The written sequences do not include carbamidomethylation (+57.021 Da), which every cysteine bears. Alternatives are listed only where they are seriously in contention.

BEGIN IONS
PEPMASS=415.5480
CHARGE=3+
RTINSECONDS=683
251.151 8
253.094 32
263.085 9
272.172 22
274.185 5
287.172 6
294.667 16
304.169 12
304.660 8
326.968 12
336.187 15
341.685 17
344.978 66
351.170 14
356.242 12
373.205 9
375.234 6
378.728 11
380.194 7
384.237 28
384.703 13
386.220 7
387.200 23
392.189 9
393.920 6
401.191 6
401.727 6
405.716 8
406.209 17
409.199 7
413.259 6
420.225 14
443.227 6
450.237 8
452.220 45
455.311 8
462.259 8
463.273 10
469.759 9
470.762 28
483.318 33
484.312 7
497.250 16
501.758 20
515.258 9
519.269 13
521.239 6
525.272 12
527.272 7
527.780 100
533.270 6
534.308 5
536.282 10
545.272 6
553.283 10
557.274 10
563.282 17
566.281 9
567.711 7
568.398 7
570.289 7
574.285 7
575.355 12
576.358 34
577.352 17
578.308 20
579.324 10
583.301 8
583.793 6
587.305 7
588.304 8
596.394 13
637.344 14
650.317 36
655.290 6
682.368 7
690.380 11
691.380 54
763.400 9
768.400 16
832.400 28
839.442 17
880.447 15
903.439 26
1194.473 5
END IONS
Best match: IEVAGSTHVGM(ox)K
Match confidence: 90%
Lower-ranked matches: none close
PTMs: oxidation on M11
Monoisotopic mass: 1243.6231 Da
Error: -0.7 ppm
Share of listed intensity explained: 18%
Taxon: Myxococcus xanthus
Observed mass: 1243.622 Da
Residues the ladder does not order: G5-T7, G10-K12
Interpreted peaks: 452.220 is y9++, 832.400 is y8+, 903.439 is y9+, 501.758 is y10++, 839.442 is y9-CH4SO+, 768.400 is y8-CH4SO+, 420.225 is y9-CH4SO++, 351.170 is y3+, 557.274 is y11-H2O++, 566.281 is y11++, 469.759 is y10-CH4SO++, 450.237 is y4+, 587.305 is y5+, 287.172 is y3-CH4SO+

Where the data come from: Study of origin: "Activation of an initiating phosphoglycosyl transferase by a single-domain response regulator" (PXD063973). The sample comes from Myxococcus xanthus DK 1622. Sample details: strain: DK1622 background; material: cells. Proteolytic enzyme: trypsin. Acquisition details: instrument Orbitrap Exploris 480, fragmentation HCD.